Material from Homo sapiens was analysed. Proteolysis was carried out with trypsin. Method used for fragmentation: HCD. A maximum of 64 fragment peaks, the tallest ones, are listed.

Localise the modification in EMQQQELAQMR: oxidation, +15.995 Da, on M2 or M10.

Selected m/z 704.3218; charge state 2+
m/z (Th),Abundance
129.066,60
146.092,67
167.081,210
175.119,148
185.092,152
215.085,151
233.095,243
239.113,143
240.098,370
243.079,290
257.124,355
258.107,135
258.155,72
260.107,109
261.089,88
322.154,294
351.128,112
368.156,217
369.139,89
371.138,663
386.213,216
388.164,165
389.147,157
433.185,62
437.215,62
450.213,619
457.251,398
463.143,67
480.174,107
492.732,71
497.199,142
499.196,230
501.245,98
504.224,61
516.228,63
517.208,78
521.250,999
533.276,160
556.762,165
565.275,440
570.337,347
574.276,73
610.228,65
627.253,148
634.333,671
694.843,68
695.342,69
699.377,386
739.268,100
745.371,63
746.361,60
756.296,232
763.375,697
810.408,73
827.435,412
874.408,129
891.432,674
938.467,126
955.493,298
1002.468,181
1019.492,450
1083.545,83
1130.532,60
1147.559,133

Take y4 at 521.250, y6 at 763.375 and y7 at 891.432: this evidence fits M10 and not M2. The site of modification is M10; the peptide is EMQQQELAQM[Oxidation]R.

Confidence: 99%
Peak annotations: 175.119 y1; 233.095 a2; 240.098 int QE-H2O; 243.079 b2-H2O; 257.124 int QQ; 258.107 int QE; 258.155 y2-CH4SO; 260.107 int MQ; 261.089 b2; 322.154 y2; 371.138 b3-H2O; 386.213 y3-CH4SO; 388.164 int MQQ; 389.147 b3; 433.185 y3-NH3; 437.215 y7-H2O^2; 450.213 y3; 457.251 y4-CH4SO; 499.196 b4-H2O; 501.245 y8-H2O^2; 504.224 y4-NH3; 517.208 b4; 521.250 y4; 565.275 y9-H2O^2; 570.337 y5-CH4SO; 574.276 y9^2; 627.253 b5-H2O; 634.333 y5; 699.377 y6-CH4SO; 745.371 y6-H2O; 756.296 b6-H2O; 763.375 y6; 827.435 y7-CH4SO; 874.408 y7-NH3; 891.432 y7; 955.493 y8-CH4SO; 1002.468 y8-NH3; 1019.492 y8; 1083.545 y9-CH4SO; 1130.532 y9-NH3; 1147.559 y9